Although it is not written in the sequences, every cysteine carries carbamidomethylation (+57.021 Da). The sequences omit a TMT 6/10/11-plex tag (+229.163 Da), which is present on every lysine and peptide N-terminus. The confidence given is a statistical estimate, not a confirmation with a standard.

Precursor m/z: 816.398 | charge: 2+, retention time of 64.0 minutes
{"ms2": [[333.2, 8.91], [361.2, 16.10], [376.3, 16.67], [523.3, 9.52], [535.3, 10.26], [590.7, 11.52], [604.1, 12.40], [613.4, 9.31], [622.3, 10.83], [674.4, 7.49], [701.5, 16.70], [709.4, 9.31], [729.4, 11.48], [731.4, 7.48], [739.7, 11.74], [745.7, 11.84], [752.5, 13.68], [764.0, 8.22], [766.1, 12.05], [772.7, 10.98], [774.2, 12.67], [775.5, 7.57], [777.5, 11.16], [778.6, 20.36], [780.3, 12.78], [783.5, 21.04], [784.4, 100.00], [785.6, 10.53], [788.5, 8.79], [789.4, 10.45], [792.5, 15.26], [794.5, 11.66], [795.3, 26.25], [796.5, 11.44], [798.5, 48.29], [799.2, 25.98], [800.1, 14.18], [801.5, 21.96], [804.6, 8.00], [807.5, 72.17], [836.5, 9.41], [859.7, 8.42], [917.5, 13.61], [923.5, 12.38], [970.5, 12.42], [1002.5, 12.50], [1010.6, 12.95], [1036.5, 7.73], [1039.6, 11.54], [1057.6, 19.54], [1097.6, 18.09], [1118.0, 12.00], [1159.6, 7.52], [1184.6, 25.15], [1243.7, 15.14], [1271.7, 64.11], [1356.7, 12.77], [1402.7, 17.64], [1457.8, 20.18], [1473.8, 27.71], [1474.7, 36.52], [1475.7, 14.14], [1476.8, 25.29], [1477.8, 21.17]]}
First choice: MSSSSSSSSWLTR
Confidence in the match: 99%
Elemental formula: C64[13C]4H111N18[15N]O25S | Bonds covered: 11 of 12 | Protein match: Emerin (EMD, P50402) | Location: 191-203 | Organism: Homo sapiens | Precursor neutral mass: 1630.781 Da | Termini: one end was not made by the enzyme | Residues whose order the peaks leave open: none
Fragment ions: 836.5 = y7, 923.5 = y8 +S, 1010.6 = y9 +S, 1097.6 = y10 +S, 1184.6 = y11 +S, 1271.7 = y12 +S, 361.2 = b1 +M, 535.3 = b3 +SS, 622.3 = b4 +S, 709.4 = b5 +S, 970.5 = b8 +SSS, 1057.6 = b9 +S, 1243.7 = b10 +W, 1356.7 = b11 +L, 1457.8 = b12 +T, 731.4 = y6-H2O, 1039.6 = b9-H2O, 333.2 = a1, 807.5 = p-H2O++

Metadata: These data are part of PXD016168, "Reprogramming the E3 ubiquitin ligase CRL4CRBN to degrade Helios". The sample comes from Homo sapiens. Experimental condition: run type: fraction series; strain: Jurkat; material: cells; health: T-cell acute lymphoblastic leukemia cell line; time: 4 hours; tmt channels: vehicle (DMSO) x3, ALV1 1 µM, ALV2 1 µM; fraction: 14. Digestion was done with trypsin. Instrument used: Orbitrap Fusion Lumos. Fragmentation used: CID. Fragments were measured at unit resolution, so match them within 0.5 m/z.